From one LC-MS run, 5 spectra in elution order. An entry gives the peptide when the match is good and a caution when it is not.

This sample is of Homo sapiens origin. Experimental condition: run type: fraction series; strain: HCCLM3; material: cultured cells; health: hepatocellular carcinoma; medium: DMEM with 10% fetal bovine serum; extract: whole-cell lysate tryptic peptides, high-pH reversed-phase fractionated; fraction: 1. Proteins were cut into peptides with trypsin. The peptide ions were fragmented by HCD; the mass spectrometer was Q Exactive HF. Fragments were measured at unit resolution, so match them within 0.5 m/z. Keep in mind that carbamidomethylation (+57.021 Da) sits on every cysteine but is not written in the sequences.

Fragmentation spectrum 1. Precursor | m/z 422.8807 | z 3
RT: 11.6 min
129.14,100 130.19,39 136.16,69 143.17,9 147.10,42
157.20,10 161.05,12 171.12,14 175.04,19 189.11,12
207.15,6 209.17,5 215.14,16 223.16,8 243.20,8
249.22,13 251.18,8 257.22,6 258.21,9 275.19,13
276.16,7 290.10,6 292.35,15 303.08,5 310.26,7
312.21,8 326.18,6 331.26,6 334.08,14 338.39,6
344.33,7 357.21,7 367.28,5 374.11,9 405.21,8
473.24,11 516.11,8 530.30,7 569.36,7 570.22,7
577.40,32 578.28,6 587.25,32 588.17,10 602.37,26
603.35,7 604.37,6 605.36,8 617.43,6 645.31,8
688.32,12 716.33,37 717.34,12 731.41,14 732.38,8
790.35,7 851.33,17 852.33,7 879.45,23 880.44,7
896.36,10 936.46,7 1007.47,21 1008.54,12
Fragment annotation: no assignments
Sequences that fit: unknown

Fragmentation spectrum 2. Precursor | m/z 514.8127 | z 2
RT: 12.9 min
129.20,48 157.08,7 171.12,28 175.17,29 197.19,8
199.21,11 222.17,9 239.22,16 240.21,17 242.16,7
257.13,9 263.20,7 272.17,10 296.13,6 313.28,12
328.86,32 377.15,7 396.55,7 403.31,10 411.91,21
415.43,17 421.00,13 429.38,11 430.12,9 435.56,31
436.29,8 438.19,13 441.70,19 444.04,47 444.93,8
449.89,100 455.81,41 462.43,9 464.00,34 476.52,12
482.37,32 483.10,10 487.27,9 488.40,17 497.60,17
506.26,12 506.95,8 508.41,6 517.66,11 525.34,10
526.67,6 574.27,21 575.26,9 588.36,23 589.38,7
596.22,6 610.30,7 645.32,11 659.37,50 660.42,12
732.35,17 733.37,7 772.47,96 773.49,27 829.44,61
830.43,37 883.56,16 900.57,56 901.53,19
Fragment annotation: y1-H2O at 129.20, b2 at 242.16, b3-NH3 at 296.13, b3 at 313.28, y5 at 588.36, y5 iso1 at 589.38, y8-NH3 at 883.56, y8 at 900.57, y8 iso1 at 901.53
Sequences that fit: {"KLAQDVRAK": 0.25, "KLDEVRLR": 0.10}
Different peptides fit this precursor.

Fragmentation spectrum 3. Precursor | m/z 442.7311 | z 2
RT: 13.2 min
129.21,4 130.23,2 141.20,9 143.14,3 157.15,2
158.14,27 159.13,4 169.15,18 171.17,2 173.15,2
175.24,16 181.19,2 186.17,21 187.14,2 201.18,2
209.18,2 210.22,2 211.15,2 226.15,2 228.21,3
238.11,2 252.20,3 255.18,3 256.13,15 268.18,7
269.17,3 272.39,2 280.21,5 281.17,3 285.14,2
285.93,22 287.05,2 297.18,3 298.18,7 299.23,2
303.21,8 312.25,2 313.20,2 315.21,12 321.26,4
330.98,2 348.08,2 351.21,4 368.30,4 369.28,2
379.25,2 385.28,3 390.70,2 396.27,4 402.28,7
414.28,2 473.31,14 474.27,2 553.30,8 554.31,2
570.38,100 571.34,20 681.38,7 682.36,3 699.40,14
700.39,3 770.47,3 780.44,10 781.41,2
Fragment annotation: no assignments
Sequences that fit: no confident match

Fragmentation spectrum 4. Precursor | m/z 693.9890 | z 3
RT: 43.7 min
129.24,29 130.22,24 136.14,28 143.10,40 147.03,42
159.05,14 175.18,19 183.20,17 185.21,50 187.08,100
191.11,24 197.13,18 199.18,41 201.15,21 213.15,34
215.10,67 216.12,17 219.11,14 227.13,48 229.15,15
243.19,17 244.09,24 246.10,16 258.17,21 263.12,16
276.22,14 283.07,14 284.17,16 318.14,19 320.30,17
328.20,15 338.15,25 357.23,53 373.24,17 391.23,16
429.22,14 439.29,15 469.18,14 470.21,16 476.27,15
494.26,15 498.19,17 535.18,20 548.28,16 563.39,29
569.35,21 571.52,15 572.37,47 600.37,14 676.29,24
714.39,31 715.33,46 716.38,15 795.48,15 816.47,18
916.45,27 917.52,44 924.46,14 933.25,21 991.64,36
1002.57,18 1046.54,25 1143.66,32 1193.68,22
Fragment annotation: no assignments
Sequences that fit: no peptide assigned

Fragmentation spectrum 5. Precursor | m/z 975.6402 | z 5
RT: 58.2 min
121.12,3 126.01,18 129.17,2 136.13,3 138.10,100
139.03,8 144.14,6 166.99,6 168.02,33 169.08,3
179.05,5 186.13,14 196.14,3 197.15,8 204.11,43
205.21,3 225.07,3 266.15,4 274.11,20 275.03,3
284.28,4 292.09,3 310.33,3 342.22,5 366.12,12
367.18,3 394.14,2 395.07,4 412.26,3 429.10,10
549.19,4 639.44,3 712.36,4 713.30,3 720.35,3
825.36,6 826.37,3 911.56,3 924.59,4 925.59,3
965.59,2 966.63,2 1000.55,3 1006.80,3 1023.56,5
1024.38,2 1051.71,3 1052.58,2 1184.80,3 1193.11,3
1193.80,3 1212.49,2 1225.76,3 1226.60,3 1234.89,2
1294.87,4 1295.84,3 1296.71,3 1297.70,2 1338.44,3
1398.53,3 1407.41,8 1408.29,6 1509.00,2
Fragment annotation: no assignments
Sequences that fit: unknown